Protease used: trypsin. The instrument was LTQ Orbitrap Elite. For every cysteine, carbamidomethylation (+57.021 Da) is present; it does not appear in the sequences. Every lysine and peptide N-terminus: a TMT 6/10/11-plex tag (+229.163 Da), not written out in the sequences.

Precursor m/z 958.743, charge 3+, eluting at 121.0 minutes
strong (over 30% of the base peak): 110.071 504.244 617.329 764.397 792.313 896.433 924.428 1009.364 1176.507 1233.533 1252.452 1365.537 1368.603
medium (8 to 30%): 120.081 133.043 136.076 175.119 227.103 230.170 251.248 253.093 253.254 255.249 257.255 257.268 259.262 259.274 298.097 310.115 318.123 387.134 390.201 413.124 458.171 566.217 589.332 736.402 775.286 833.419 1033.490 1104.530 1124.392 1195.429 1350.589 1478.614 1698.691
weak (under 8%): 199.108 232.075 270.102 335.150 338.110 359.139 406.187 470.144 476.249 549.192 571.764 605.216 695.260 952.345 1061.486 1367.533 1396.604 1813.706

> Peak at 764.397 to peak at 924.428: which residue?
The spacing comes out at 160.031. That corresponds to cysteine (C) with carbamidomethylation, residue mass 160.031.

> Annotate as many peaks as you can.
y1 175.12, y2 335.15, y3 406.19, y4 566.22, y5 695.26, y6 792.31, y7 952.35, y8 1009.36, y9 1124.39, y10 1195.43, y11 1252.45, y12 1365.54, y13 1478.61, y15 1698.69, b1 390.20, b2 504.24, b3 617.33, b4 764.40, b5 924.43, b6 1061.49, b7 1176.51, b8 1233.53, b9 1396.60, y2-NH3 318.12, y4-NH3 549.19, y6-NH3 775.29, a2 476.25, a3 589.33, a4 736.40, a5 896.43, a6 1033.49, a9 1368.60, internal PE-CO 199.11, internal PE 227.10, internal CA 232.08, internal HD 253.09, internal CH-CO 270.10, internal CH 298.10, internal HDG 310.12, internal CPE 387.13, internal CHD 413.12, internal PECA 458.17, internal CHDG 470.14, H immonium 110.07, F immonium 120.08, C(cam) immonium 133.04, Y immonium 136.08, whole tag 230.17

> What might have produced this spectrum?
CNLFCHDGYILGAN(deam)GCPECACR
Estimated confidence: 0.99

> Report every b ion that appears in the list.
b1, b2, b3, b4, b5, b6, b7, b8 and b9.

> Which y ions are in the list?
y1, y2, y3, y4, y5, y6, y7, y8, y9, y10, y11, y12, y13 and y15.